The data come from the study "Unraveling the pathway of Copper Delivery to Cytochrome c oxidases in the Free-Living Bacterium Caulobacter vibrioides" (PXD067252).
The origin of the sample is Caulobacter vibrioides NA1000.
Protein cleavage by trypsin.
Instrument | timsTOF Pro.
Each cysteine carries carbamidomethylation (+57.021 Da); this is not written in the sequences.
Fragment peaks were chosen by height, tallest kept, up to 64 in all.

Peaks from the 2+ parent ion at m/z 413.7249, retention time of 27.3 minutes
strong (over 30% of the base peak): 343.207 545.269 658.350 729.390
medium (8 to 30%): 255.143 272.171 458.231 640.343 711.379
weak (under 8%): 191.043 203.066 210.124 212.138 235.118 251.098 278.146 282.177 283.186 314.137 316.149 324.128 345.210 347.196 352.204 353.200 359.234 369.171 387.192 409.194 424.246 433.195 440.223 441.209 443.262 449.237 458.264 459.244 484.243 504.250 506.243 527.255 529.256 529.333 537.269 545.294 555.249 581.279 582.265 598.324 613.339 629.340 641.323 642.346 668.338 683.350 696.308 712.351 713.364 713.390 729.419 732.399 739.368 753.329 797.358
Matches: {"PALSDAPR": "99%"}
PTMs: none | Elemental formula: C35H59N11O12 | Precursor error: +0.9 ppm | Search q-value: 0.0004 | Protein: Protein FlbA (flbA, P21296) | Location: 293-300 | Species: Caulobacter vibrioides | Observed mass: 825.435 Da | Peptide ends: one end was not made by the enzyme | Order taken from the database: P7-R8
Interpreted peaks:
- 203.066: SD internal
- 255.143: y2-NH3
- 272.171: y2
- 282.177: b3
- 316.149: LSD internal
- 343.207: y3
- 440.223: y4-H2O
- 441.209: y4-NH3
- 458.231: y4
- 484.243: b5
- 527.255: y5-H2O
- 537.269: b6-H2O
- 545.269: y5
- 640.343: y6-H2O
- 641.323: y6-NH3
- 658.350: y6
- 711.379: y7-H2O
- 712.351: y7-NH3
- 729.390: y7